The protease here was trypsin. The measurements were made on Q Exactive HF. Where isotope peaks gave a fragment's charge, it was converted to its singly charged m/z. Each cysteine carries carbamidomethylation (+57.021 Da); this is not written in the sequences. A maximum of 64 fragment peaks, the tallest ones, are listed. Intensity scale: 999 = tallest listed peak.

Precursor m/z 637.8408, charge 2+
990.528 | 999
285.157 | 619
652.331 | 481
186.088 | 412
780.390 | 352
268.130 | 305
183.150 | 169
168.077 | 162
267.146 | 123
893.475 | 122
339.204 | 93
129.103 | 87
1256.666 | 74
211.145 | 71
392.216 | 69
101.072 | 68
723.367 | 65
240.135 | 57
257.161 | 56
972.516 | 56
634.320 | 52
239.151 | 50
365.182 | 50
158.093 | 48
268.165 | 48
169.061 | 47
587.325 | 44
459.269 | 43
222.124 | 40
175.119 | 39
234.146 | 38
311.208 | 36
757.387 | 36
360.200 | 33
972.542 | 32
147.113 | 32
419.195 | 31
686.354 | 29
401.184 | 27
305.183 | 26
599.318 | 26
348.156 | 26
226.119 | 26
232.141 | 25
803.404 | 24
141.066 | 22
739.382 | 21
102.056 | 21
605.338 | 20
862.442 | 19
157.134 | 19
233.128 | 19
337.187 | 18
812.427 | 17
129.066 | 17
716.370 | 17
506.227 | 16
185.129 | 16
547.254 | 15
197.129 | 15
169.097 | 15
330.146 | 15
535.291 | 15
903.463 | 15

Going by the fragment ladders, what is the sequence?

Precursor neutral mass is 1273.667 Da (m/z 637.8408, charge state 2+).

y-ion series, C-terminus onward, starting at 19.018 (water plus a proton):
y1 147.113: +128.095 = K
y2 234.146: +87.033 = S
y3 305.183: +71.037 = A
y4 392.216: +87.033 = S
y6 652.331: +260.115 = a gap, perhaps L/I + M(+15.99), or P + Y
y7 723.367: +71.036 = A
y8 780.390: +57.023 = G
y9 893.475: +113.085 = L/I
y10 990.528: +97.053 = P
Subtract the last y ion from the whole peptide (MH+): 284.15 = a gap, perhaps F + H, or Q + R

Start at 1.007 (a proton) and follow the b series from the N-terminus:
b2 186.088: +185.081 = a gap, perhaps A + N, or G + Q
b3 285.157: +99.069 = V

Combined: [gap 185.081]VPLGA[gap 260.115]SASK. These steps give only the mass of each gap. L stands for leucine or isoleucine, which have the same mass.

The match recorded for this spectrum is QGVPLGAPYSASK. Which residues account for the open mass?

185.081 Da is QG, whose residues add up to 185.080.
260.115 Da is PY, whose residues add up to 260.116.
The whole peptide comes to 1273.667 Da, against 1273.667 measured.

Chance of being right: 99%
Annotated peaks:
101.072	a1
129.066	int GA
129.103	y1-H2O
147.113	y1
158.093	a2
168.077	b2-H2O
169.061	b2-NH3
169.097	int AP
183.150	int PL-CO
186.088	b2
197.129	int VP
211.145	int PL
226.119	int GAP
234.146	y2
257.161	a3
267.146	b3-H2O
268.130	b3-NH3
268.165	int PLG
285.157	b3
305.183	y3
330.146	int PYS-H2O
339.204	int PLGA
348.156	int PYS
365.182	b4-NH3
392.216	y4
419.195	int APYS
506.227	int PYSAS
535.291	b6-NH3
599.318	int PLGAPY
605.338	b7-H2O
634.320	y6-H2O
652.331	y6
723.367	y7
780.390	y8
893.475	y9
972.516	y10-H2O
990.528	y10